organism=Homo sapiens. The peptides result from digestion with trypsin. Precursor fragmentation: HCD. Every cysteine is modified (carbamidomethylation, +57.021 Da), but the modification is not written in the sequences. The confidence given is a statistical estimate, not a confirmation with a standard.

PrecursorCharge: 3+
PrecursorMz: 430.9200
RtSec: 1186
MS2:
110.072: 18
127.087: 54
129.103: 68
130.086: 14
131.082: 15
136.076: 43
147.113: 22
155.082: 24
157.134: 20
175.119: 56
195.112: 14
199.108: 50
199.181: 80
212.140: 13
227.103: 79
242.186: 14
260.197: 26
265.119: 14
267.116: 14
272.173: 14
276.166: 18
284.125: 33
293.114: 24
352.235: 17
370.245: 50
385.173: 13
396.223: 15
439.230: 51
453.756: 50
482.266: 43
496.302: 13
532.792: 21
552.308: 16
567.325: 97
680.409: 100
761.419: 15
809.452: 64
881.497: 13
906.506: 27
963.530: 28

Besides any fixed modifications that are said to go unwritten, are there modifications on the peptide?
Nope.

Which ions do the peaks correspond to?
m/z 127.087: internal-GP-CO
m/z 136.076: imm. Y
m/z 155.082: internal-GP
m/z 175.119: y1
m/z 199.108: internal-PE-CO
m/z 199.181: a2
m/z 227.103: internal-PE
m/z 242.186: internal-IK
m/z 265.119: internal-YT
m/z 276.166: y2
m/z 284.125: internal-GPE
m/z 385.173: internal-TGPE
m/z 396.223: y6-H2O^2
m/z 439.230: y3
m/z 453.756: y7^2
m/z 482.266: y8^2
m/z 532.792: y9^2
m/z 567.325: y4
m/z 680.409: y5
m/z 809.452: y6
m/z 906.506: y7
m/z 963.530: y8

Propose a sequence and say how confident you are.
IITGPEIKYTR
Confidence: almost certain, 99%

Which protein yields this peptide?
Periostin (POSTN, Q15063), residues 754 to 764.